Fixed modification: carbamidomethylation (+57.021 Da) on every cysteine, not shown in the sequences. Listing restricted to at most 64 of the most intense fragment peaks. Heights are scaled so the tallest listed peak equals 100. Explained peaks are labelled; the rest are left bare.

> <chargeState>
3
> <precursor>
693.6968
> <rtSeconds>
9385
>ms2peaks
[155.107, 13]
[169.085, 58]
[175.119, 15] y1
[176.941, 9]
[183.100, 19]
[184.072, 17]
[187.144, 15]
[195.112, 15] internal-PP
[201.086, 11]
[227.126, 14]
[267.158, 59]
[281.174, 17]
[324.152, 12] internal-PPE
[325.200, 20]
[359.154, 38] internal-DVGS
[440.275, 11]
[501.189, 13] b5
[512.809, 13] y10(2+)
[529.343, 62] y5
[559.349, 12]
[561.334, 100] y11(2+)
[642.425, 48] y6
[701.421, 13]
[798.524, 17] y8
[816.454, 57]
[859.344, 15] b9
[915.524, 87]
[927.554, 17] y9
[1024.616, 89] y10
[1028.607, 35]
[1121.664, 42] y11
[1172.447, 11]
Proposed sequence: AADQDVGSDVPPEGVLGALLR
Match probability: 90%
Other possibilities: nothing close
PTMs: none
Chemical formula: C89H147N25O32
Monoisotopic mass: 2078.0644 Da
Backbone bonds with an ion: 9 of 20
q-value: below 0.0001
Order not shown by the fragments: A1-D5, V6-D9, G14-V15, G17-L20

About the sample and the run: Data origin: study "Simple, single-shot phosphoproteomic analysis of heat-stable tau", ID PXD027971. Organisms in this study: Macaca mulatta and Rattus norvegicus. Conditions of this sample: material: dorsolateral prefrontal cortex; time: 19.5 years of age; age group: aged, low tau phosphorylation; extract: heat-stable fraction, total lysate (unenriched). Proteolysis was carried out with trypsin. Instrument of acquisition: Q Exactive.